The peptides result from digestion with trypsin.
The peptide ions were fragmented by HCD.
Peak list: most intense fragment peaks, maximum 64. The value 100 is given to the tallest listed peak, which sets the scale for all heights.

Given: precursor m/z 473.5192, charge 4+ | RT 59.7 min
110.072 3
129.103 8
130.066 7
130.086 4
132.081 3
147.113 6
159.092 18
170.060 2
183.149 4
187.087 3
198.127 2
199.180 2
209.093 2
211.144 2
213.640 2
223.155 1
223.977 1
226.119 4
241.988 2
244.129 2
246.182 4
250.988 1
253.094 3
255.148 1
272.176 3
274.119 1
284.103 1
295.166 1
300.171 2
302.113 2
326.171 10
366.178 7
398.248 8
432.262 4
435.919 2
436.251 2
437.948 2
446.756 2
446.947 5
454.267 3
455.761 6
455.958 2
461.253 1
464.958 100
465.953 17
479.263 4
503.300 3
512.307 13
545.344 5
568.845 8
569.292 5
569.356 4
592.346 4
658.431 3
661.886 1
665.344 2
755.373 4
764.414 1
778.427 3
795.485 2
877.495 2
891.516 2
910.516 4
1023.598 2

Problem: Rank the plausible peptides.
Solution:
  DKPIDWLLDHILWVK | 0.99

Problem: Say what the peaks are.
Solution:
  147.113 y1
  246.182 y2
  432.262 y3
  545.344 y4
  658.431 y5
  795.485 y6
  398.248 y6 2+
  910.516 y7
  455.761 y7 2+
  1023.598 y8
  512.307 y8 2+
  568.845 y9 2+
  661.886 y10 2+
  244.129 b2
  454.267 b4
  569.292 b5
  755.373 b6
  129.103 y1-H2O
  130.086 y1-NH3
  446.756 y7-H2O 2+
  503.300 y8-H2O 2+
  226.119 b2-H2O
  436.251 b4-H2O
  665.344 b11-NH3 2+
  326.171 int(PID)
  366.178 int(LDH)
  479.263 int(LLDH)
  110.072 imm H
  159.092 imm W